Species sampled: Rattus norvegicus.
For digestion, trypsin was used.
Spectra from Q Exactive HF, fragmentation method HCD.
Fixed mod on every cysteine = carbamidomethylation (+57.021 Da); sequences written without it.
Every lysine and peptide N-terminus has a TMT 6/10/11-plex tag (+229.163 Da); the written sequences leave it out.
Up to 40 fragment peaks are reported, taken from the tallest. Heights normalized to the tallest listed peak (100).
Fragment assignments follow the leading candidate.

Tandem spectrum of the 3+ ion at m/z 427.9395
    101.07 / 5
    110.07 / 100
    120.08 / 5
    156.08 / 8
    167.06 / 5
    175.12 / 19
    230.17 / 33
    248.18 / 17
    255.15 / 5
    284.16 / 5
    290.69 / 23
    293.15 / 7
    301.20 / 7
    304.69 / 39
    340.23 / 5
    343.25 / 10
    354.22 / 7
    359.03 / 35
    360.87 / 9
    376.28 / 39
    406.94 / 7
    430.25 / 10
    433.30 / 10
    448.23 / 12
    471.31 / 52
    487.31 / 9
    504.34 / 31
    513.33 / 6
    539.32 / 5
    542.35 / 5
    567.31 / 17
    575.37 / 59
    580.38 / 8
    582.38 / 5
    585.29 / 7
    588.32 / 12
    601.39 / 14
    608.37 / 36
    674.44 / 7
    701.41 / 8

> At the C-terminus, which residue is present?
K, that is, lysine.

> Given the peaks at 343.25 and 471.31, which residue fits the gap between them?
The residue mass of glutamine (Q) is 128.06, which matches the gap of 128.06.

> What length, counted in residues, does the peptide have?
Residue count: 7.

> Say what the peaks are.
376.28 is y1+, 504.34 is y2+, 575.37 is y3+, 674.44 is y4+, 343.25 is b1+, 471.31 is b2+, 608.37 is b3+, 304.69 is b3++, 354.22 is b4++, 487.31 is y2-NH3+, 580.38 is a3+, 101.07 is imm(Q), 110.07 is imm(H), 230.17 is tag ion

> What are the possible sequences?
LQHVAQK 99%

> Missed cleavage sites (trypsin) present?
None.

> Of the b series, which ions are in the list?
b1, b2, b3 and b4.

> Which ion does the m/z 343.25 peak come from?
What appears at m/z 343.25 is b1+, namely the first residue (L), charge 1+.